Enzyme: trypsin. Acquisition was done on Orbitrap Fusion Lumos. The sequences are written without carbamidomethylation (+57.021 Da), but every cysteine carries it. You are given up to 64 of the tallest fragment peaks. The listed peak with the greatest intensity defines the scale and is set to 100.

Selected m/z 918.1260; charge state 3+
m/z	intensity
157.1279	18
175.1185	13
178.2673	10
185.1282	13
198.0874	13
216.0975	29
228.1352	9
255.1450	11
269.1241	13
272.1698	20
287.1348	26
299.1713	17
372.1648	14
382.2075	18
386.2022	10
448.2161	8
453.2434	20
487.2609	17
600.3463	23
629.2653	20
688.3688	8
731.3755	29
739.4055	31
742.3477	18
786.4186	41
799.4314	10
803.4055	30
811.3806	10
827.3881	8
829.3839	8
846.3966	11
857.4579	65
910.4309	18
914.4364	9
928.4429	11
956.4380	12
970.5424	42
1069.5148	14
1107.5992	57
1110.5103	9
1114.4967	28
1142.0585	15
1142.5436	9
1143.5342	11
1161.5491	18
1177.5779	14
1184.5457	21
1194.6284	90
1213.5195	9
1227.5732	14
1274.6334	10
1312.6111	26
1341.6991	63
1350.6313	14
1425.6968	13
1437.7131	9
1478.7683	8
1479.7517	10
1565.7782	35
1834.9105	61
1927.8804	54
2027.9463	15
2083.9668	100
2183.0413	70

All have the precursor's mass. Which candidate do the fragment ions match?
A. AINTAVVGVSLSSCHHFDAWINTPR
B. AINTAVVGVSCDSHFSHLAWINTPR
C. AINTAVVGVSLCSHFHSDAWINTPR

Answer: B
Matched b and y ions per candidate: 11 for A, 17 for B and 11 for C.

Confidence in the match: high, 99%
Annotated peaks: 175.12 -> y1, 185.13 -> b2, 198.09 -> internal-NT-18, 216.10 -> internal-NT, 228.14 -> internal-IN, 255.15 -> y2-17, 269.12 -> internal-NTA-18, 272.17 -> y2, 287.13 -> internal-NTA, 299.17 -> b3, 372.16 -> internal-SHF, 382.21 -> b4-18, 386.20 -> internal-NTAV, 453.24 -> b5-18, 487.26 -> y4, 600.35 -> y5, 731.38 -> y12-17^2+, 786.42 -> y6, 857.46 -> y7, 970.54 -> y8, 1107.60 -> y9, 1194.63 -> y10, 1341.70 -> y11, 1478.77 -> y12, 1565.78 -> y13, 1927.88 -> y16, 2083.97 -> y18, 2183.04 -> y19